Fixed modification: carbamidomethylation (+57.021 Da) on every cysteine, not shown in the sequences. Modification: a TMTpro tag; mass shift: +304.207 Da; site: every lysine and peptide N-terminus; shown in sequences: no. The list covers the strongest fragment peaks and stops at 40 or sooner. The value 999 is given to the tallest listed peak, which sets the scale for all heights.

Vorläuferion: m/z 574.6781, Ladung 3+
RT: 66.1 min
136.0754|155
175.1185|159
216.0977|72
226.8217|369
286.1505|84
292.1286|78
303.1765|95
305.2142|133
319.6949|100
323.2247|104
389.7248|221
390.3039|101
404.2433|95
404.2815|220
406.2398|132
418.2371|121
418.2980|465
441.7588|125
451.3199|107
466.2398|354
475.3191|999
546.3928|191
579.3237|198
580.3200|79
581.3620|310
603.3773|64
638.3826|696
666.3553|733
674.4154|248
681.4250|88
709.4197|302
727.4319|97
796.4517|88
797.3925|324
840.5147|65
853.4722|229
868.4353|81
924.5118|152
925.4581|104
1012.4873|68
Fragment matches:
  451.32 y1 +K
  727.43 y3 +FE
  840.51 y4 +I
  603.38 b3 +GQL
  674.42 b4 +A
  406.24 b5++ +H
  441.76 b6++ +A
  709.42 y3-H2O
  305.21 intact tag
Likeliest peptide: GQLAHAIFEK
Confidence in the match: more likely than not, 70%
Not ruled out: GQLAHALFEK - less likely, 20%
The I/L forms fit the peaks equally well.
Precursor neutral mass: 1721.012 Da
Apparently also in the isolation window: LYGASGAMSIYQR (3+, m/z 574.30): y1 175.12, y2 303.18, y3 466.24, y4 579.32, b2 581.36, b3 638.38, y5 666.36, b5 796.45, y6 797.39, b6 853.47, y7 868.44, b7 924.51, y8 925.46, y9 1012.49

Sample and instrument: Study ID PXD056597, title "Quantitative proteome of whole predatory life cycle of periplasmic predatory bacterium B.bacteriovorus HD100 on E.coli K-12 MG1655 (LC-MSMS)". Sample: Bdellovibrio bacteriovorus HD100. Experimental condition: strain: HD100 and K-12 MG1655; material: cell pellet; genotype: wild type; medium: Ca/HEPES buffer. Peptides were generated by digestion with trypsin. The mass spectrometer used for acquisition was Orbitrap Fusion Lumos.